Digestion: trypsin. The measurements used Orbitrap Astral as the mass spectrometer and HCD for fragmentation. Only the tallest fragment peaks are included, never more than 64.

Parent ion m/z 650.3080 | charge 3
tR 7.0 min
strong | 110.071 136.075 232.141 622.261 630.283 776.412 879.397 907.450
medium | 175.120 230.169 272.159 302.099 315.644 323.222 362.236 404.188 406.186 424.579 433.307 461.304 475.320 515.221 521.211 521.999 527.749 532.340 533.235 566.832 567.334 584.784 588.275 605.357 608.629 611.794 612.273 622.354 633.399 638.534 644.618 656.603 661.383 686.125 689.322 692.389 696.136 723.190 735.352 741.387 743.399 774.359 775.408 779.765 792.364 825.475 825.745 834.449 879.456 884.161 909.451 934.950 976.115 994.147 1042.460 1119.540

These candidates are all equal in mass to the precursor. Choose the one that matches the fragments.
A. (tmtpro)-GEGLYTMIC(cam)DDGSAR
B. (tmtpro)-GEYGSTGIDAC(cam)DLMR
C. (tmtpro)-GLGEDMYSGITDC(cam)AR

Final answer: C, (tmtpro)-GLGEDMYSGITDC(cam)AR.

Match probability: 99%
Fragment assignments: 175.12 (y1+); 406.19 (y3+); 521.21 (y4+); 622.26 (y5+); 735.35 (y6+); 792.36 (y7+); 879.40 (y8+); 1042.46 (y9+); 362.24 (b1+); 475.32 (b2+); 532.34 (b3+); 661.38 (b4+); 776.41 (b5+); 907.45 (b6+); 774.36 (y7-H2O+); 879.46 (a6+); 272.16 (int GIT); 302.10 (int GED); 136.08 (imm(Y))